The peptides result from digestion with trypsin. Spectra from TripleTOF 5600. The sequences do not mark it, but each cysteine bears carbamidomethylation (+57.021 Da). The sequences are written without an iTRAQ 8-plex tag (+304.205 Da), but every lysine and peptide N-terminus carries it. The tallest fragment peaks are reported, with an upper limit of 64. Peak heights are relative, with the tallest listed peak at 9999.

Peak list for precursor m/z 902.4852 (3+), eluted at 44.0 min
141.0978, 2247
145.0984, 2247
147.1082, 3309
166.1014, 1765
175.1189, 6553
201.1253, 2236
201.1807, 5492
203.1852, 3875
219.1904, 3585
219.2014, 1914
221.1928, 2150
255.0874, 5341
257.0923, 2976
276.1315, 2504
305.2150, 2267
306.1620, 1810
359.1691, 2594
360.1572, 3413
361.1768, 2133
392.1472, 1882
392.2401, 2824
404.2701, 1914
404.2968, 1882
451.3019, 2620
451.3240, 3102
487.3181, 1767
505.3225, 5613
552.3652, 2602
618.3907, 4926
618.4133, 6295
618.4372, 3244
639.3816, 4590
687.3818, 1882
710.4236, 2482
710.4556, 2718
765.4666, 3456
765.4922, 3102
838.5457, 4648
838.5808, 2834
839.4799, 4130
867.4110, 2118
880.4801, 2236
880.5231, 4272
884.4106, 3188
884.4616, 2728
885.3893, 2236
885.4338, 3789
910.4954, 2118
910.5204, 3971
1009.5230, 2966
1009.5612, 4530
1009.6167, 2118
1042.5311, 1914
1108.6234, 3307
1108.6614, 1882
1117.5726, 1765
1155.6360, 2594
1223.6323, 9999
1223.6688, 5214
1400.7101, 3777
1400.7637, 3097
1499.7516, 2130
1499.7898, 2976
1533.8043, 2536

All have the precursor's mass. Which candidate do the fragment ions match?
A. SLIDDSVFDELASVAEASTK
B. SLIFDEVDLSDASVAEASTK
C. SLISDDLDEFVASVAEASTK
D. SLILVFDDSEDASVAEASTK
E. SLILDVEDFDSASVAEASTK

Answer B: SLIFDEVDLSDASVAEASTK.

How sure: confident
What each peak is: {"451.3240": "y1", "552.3652": "y2", "710.4236": "y4", "839.4799": "y5", "910.5204": "y6", "392.2401": "b1", "505.3225": "b2", "618.4133": "b3", "765.4922": "b4", "880.5231": "b5", "1009.5612": "b6", "1108.6234": "b7", "1223.6323": "b8", "487.3181": "b2-H2O", "392.1472": "internal-FDE", "305.2150": "tag ion"}